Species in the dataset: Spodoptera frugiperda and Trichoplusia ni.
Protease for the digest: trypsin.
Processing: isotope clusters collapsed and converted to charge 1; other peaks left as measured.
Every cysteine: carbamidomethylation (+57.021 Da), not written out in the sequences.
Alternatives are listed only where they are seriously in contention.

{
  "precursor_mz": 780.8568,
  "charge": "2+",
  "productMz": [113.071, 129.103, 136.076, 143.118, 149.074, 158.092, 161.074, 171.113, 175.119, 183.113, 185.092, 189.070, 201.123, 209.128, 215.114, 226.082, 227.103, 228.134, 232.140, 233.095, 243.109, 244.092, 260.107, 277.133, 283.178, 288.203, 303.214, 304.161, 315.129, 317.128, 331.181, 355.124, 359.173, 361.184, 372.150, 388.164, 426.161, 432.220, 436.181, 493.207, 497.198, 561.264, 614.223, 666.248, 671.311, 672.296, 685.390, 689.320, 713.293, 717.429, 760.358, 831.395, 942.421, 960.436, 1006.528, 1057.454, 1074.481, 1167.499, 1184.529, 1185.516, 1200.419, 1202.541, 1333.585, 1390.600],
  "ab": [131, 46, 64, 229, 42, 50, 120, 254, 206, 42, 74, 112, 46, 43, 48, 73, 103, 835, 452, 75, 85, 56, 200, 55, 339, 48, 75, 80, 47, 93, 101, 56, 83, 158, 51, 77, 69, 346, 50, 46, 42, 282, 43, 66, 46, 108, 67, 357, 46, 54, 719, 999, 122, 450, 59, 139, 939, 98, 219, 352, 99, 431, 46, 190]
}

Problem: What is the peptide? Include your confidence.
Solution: VAGMQNEAAQEAEGR - firm, 99%

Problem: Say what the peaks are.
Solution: 143.12 (a2); 158.09 (y1-NH3); 161.07 (internal GM-CO); 171.11 (b2); 175.12 (y1); 189.07 (internal GM); 215.11 (y2-NH3); 226.08 (internal NE-H2O); 228.13 (b3); 232.14 (y2); 243.11 (internal QN); 244.09 (internal NE); 260.11 (internal MQ); 315.13 (internal NEA); 317.13 (internal GMQ); 331.18 (a4); 359.17 (b4); 361.18 (y3); 372.15 (internal QNE); 388.16 (internal AGMQ); 432.22 (y4); 561.26 (y5); 671.31 (y6-H2O); 672.30 (y6-NH3); 689.32 (y6); 713.29 (b7-NH3); 760.36 (y7); 831.40 (y8); 942.42 (y9-H2O); 960.44 (y9); 1057.45 (y10-NH3); 1074.48 (y10); 1184.53 (y11-H2O); 1185.52 (y11-NH3); 1202.54 (y11); 1333.59 (y12); 1390.60 (y13)